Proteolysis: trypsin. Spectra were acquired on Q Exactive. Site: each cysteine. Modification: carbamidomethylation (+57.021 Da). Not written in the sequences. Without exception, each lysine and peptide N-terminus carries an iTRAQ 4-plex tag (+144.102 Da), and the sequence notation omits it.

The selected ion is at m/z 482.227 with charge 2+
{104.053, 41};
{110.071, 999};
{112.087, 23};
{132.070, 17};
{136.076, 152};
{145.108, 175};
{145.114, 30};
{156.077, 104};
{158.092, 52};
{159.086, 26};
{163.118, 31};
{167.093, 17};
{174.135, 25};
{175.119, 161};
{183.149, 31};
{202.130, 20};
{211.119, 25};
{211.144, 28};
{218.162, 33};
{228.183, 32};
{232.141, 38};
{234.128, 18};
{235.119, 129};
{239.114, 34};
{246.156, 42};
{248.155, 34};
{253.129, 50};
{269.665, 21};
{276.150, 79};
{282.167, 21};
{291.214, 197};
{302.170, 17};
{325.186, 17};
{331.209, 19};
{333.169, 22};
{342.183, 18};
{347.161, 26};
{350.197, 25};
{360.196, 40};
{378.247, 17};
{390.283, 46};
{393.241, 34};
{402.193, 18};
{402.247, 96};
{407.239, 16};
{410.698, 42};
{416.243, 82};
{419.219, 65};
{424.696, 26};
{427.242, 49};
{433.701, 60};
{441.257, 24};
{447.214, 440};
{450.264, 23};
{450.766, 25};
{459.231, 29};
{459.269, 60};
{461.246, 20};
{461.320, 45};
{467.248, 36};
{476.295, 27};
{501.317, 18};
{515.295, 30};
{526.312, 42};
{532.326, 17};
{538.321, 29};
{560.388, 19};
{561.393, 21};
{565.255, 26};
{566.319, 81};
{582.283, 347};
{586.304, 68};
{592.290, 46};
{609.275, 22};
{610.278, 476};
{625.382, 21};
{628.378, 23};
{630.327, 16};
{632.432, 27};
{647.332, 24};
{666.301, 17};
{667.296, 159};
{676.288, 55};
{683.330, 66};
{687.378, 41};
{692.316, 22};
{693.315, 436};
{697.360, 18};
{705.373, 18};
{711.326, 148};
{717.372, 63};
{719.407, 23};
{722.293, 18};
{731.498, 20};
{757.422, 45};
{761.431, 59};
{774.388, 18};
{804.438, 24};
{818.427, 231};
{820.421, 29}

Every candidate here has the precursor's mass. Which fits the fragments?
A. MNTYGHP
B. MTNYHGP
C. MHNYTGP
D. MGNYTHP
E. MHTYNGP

Answer: D
The number of matched b and y ions is 4 for A, 2 for B, 2 for C, 7 for D and 2 for E.

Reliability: 95%
Peak identities:
ion	m/z
imm M	104.053
imm H	110.071
imm Y	136.076
intact tag	145.108
int TH-CO	211.119
y2-H2O	235.119
int TH	239.114
a1	248.155
y2	253.129
b1	276.150
b2	333.169
a3	419.219
b6^2+	424.696
b3	447.214
a4	582.283
b4	610.278
a5	683.330
b5-H2O	693.315
b5	711.326